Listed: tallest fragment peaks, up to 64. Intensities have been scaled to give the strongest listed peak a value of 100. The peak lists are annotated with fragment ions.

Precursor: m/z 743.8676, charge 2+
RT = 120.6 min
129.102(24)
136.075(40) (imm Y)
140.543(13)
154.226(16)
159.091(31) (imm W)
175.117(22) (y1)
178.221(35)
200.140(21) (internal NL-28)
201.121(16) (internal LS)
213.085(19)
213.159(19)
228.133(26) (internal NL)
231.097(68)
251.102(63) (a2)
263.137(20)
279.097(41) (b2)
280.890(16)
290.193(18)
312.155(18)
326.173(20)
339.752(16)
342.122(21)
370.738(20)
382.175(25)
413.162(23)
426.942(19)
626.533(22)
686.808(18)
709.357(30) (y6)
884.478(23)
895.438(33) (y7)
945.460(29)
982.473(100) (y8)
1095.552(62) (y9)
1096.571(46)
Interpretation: DYILSWYGNLSR
Reliability: 0.99
PTMs: none | Precursor error: -3.1 ppm | Intensity explained: 47% | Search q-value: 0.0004 | Taxon: Homo sapiens | Precursor neutral mass: 1485.721 Da

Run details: The origin of the sample is Homo sapiens. The sample: material: retinal pigment epithelium, organelle-enriched fraction; clinical group: no AMD (Minnesota Grading System stage 1). Peptides were generated by digestion with trypsin. The spectra were recorded on Orbitrap Fusion Lumos.